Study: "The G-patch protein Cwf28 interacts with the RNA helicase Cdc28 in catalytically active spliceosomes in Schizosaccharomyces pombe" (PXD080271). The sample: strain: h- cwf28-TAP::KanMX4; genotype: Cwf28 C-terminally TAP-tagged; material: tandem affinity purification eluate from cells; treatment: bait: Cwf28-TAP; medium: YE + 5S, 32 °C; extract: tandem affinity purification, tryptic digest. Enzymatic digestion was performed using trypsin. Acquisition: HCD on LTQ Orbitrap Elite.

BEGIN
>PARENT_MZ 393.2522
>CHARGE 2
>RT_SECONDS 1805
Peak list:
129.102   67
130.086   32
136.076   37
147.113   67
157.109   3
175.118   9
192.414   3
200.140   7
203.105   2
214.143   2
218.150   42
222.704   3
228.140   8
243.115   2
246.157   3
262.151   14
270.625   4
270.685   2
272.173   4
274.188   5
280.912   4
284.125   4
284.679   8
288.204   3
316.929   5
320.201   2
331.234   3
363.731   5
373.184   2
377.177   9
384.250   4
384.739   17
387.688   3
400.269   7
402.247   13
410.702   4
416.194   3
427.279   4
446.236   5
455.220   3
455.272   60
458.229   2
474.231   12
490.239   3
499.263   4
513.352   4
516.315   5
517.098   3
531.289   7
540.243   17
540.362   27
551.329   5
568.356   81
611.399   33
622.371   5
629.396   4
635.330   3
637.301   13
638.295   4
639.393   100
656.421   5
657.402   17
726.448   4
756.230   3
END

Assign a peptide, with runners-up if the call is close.
- RLGQLAK (98%)

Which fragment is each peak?
* 147.113 = y1
* 218.150 = y2
* 331.234 = y3
* 516.315 = y5
* 629.396 = y6
* 455.272 = b4
* 228.140 = b4(2+)
* 568.356 = b5
* 284.679 = b5(2+)
* 639.393 = b6
* 320.201 = b6(2+)
* 129.102 = y1-18
* 130.086 = y1-17
* 200.140 = y2-18
* 551.329 = b5-17
* 622.371 = b6-17
* 427.279 = a4
* 540.362 = a5
* 611.399 = a6
* 384.250 = precursor-18(2+)
* 384.739 = precursor-17(2+)